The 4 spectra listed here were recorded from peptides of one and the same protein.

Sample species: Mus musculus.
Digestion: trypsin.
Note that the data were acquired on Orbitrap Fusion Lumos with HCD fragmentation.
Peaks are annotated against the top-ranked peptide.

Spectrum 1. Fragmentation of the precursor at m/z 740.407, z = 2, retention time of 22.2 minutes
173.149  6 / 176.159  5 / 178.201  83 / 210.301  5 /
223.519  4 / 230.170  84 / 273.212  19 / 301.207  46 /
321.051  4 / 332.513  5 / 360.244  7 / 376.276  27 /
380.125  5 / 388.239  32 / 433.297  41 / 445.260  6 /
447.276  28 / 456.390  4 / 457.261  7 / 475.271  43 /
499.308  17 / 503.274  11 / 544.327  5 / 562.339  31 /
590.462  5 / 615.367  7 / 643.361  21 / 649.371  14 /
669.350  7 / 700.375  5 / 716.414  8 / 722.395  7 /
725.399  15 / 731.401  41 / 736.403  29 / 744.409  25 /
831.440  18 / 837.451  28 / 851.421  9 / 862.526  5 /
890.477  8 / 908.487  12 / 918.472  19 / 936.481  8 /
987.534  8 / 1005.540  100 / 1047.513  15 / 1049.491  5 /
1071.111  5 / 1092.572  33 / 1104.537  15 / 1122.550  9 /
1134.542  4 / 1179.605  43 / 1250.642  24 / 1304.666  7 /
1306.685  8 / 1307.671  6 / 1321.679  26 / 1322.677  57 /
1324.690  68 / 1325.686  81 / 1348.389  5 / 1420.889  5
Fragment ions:
cleaved tag	230.17
a1	273.21
b1	301.21
a2	360.24
y1	376.28
b2	388.24
y2	433.30
a3	447.28
b3-H2O	457.26
b3	475.27
y8^2+	503.27
y3-H2O	544.33
y3	562.34
a5	615.37
b5	643.36
y4	649.37
a6	716.41
precursor-H2O^2+	731.40
y5	736.40
b6	744.41
b7	831.44
y6	837.45
y7-H2O	890.48
y7	908.49
b8	918.47
y8-H2O	987.53
y8	1005.54
b9	1047.51
y9	1092.57
b10	1104.54
y10	1179.61
Sequences that fit: {"[+229.1629]-ASSPATSSQ[+0.9840]GK[+229.1629]": "99%"}

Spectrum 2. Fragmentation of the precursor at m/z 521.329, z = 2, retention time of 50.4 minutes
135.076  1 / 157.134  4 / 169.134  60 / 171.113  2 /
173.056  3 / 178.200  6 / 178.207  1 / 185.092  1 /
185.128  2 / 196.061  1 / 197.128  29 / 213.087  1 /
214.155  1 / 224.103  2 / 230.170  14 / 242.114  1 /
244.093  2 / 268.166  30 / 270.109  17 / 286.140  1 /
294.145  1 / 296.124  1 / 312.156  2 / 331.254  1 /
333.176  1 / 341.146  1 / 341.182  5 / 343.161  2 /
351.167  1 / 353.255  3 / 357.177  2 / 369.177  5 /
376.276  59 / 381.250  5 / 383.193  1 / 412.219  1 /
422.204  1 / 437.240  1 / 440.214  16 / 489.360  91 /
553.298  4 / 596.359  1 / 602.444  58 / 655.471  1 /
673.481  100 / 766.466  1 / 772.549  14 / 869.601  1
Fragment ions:
int. AI-CO	157.13
int. PV-CO	169.13
int. VA	171.11
b2	173.06
int. DP-CO	185.09
int. AI	185.13
int. PV	197.13
int. DP	213.09
cleaved tag	230.17
a3	242.11
int. PVA	268.17
b3	270.11
int. DPV	312.16
a4	341.18
b4-H2O	351.17
b4	369.18
y1	376.28
int. PVAI	381.25
int. DPVA	383.19
a5	412.22
b5-H2O	422.20
b5	440.21
y2	489.36
b6	553.30
y3	602.44
y4-H2O	655.47
y4	673.48
y5	772.55
y6	869.60
Sequences that fit: {"GDPVAILK[+229.1629]": "99%"}

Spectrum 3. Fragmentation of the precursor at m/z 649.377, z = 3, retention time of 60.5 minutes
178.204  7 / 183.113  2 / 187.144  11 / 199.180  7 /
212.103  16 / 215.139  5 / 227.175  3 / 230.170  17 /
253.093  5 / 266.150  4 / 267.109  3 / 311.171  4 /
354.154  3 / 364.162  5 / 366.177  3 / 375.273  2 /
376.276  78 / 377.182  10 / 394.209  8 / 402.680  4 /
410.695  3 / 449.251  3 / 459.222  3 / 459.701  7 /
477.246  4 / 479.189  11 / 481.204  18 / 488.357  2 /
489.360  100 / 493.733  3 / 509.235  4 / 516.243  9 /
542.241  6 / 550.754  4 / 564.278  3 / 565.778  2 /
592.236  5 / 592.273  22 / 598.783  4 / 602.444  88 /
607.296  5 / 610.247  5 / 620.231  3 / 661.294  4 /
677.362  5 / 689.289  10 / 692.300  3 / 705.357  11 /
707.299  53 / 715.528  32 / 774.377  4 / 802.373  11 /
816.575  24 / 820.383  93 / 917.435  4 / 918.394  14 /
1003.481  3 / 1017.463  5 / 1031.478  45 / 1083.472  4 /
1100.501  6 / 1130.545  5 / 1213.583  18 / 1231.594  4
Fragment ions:
int. TI-CO	187.14
int. II-CO	199.18
int. PN	212.10
int. TI	215.14
int. II	227.18
cleaved tag	230.17
int. HD	253.09
int. EH	267.11
int. PNV	311.17
int. PEH	364.16
int. HDL	366.18
y1	376.28
b7^2+	410.70
a4	449.25
b8^2+	459.22
b4	477.25
int. PEHD	479.19
int. HDLD	481.20
y2	489.36
b9^2+	516.24
a5	564.28
b10^2+	565.78
b5	592.27
y3	602.44
b11-H2O^2+	607.30
a6	677.36
b6	705.36
int. PEHDLD	707.30
y4	715.53
b7-H2O	802.37
y5	816.58
b7	820.38
b8	917.44
a9	1003.48
b9	1031.48
b10	1130.55
b11-H2O	1213.58
b11	1231.59
Sequences that fit: {"IPEHDLDPNVTIILK[+229.1629]": "99%"}

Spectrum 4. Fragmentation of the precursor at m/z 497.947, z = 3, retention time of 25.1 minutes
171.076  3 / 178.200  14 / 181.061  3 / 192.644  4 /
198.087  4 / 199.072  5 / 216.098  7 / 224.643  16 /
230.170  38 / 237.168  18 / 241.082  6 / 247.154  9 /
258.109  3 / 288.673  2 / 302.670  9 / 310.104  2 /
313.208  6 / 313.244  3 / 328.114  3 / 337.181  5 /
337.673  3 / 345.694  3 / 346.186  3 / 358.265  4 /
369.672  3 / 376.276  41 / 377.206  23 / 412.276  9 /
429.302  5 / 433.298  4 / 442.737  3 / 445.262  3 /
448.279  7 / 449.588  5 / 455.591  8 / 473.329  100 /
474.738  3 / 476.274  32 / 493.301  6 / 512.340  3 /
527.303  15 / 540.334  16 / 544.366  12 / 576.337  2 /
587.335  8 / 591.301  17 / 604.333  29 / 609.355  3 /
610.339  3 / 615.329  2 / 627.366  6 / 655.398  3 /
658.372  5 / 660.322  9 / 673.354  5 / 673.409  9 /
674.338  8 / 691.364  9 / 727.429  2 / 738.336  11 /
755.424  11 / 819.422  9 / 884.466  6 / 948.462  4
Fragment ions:
int. QS-H2O	198.09
int. QS	216.10
cleaved tag	230.17
y2^2+	237.17
int. QE	258.11
y1-H2O	358.27
y1	376.28
b1	377.21
b2-CH4SO	412.28
a2	448.28
y2	473.33
b2	476.27
b3-CH4SO	540.33
y3	544.37
a3	576.34
b3	604.33
b4-CH4SO	627.37
y4-H2O	655.40
b4-H2O	673.35
y4	673.41
b4-NH3	674.34
b4	691.36
b5-CH4SO	755.42
b5	819.42
b6-CH4SO	884.47
b6	948.46
Sequences that fit: {"[+229.1629]-M[+15.9949]VQSQEAPK[+229.1629]": "99%"}

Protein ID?
Ribosome-binding protein 1 (Rrbp1, Q99PL5).